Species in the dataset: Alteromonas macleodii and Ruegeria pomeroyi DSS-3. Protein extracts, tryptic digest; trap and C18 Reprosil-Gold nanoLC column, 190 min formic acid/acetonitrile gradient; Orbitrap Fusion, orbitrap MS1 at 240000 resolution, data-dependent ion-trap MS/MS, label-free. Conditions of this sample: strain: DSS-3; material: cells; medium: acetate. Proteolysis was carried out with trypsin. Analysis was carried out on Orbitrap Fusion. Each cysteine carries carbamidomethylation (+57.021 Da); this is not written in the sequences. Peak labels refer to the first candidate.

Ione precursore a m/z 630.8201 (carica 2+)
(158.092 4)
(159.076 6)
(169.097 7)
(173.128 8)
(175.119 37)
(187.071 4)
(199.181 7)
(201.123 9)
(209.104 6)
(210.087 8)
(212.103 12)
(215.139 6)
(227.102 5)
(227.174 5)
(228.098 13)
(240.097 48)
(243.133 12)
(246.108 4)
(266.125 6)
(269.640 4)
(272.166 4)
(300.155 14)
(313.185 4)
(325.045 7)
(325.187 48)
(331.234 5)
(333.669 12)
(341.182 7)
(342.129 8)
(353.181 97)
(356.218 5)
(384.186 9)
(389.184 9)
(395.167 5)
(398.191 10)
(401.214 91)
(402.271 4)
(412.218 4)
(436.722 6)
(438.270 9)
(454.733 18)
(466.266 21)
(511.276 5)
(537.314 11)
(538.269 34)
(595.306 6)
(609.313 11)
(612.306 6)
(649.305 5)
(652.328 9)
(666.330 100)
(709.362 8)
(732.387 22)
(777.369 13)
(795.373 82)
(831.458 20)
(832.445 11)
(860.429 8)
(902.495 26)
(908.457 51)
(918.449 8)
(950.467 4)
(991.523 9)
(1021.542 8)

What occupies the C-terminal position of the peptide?
R = arginine.

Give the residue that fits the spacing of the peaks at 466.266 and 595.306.
Peak-to-peak difference 129.040; matches glutamate (E), residue mass 129.043.

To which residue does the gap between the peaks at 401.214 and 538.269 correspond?
The separation is 137.055, consistent with histidine (H) at residue mass 137.059.

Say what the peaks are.
| m/z | ion |
|---|---|
| 175.12 | y1 +R |
| 401.21 | y3 +PE |
| 538.27 | y4 +H |
| 609.31 | y5 +A |
| 666.33 | y6 +G |
| 333.67 | y6++ |
| 795.37 | y7 +E |
| 398.19 | y7++ |
| 908.46 | y8 +L |
| 454.73 | y8++ |
| 1021.54 | y9 +I |
| 511.28 | y9++ |
| 240.10 | b2 +(pyro)-QQ |
| 353.18 | b3 +I |
| 466.27 | b4 +L |
| 595.31 | b5 +E |
| 652.33 | b6 +G |
| 860.43 | b8 +AH |
| 158.09 | y1-NH3 |
| 384.19 | y3-NH3 |
| 649.31 | y6-NH3 |
| 777.37 | y7-H2O |
| 389.18 | y7-H2O++ |
| 212.10 | a2 |
| 325.19 | a3 |
| 438.27 | a4 |
| 159.08 | int(EG-CO) |
| 187.07 | int(EG) |
| 199.18 | int(IL-CO) |
| 209.10 | int(AH) |
| 215.14 | int(LE-CO) |
| 227.10 | int(PE) |
| 227.17 | int(IL) |
| 243.13 | int(LE) |
| 266.13 | int(GAH) |
| 300.16 | int(LEG) |
| 356.22 | int(ILE) |
| 395.17 | int(EGAH) |

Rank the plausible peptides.
(pyro)-QQILEGAHPER [confident, 99%]

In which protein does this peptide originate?
Large ribosomal subunit protein uL13 (rplM, Q5LSS5, Ruegeria pomeroyi), residues 89 to 99.

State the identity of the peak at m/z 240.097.
m/z 240.097, ion b2, the first 2 residues (QQ), charge 1+.